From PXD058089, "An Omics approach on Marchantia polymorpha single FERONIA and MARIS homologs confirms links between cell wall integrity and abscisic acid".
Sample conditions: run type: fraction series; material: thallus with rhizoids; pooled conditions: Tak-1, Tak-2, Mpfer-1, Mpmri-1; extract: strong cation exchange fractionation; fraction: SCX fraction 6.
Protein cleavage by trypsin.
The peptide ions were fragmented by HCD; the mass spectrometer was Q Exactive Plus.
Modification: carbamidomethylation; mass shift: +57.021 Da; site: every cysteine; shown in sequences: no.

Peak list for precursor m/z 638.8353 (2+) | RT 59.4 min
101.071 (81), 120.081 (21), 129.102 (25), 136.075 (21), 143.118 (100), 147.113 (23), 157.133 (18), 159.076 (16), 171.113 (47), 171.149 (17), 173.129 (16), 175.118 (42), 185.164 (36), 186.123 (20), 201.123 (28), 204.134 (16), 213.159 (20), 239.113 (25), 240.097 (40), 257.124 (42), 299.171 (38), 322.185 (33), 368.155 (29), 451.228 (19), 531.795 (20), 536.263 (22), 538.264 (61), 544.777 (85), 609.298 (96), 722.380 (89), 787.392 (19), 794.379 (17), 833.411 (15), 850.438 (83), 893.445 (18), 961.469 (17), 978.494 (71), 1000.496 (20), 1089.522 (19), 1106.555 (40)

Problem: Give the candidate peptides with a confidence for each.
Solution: AVQQQLASEFR
P(correct): 0.99

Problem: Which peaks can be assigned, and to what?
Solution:
| m/z | ion |
|---|---|
| 175.118 | y(1) |
| 322.185 | y(2) |
| 451.228 | y(3) |
| 538.264 | y(4) |
| 609.298 | y(5) |
| 722.380 | y(6) |
| 850.438 | y(7) |
| 978.494 | y(8) |
| 1106.555 | y(9) |
| 171.113 | b(2) |
| 299.171 | b(3) |
| 833.411 | y(7)-NH3 |
| 961.469 | y(8)-NH3 |
| 1089.522 | y(9)-NH3 |
| 544.777 | y(9)-H2O(2+) |
| 143.118 | a(2) |
| 159.076 | int(AS) |
| 257.124 | int(QQ) |
| 101.071 | immonium Q |
| 120.081 | immonium F |

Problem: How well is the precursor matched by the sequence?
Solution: Since the calculated m/z is 638.8359, the error works out to -0.9 ppm.

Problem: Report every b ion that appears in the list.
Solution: b2 and b3.

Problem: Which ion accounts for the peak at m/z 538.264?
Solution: You are looking at y(4) at m/z 538.264, which corresponds to the last 4 residues (SEFR), charge 1+.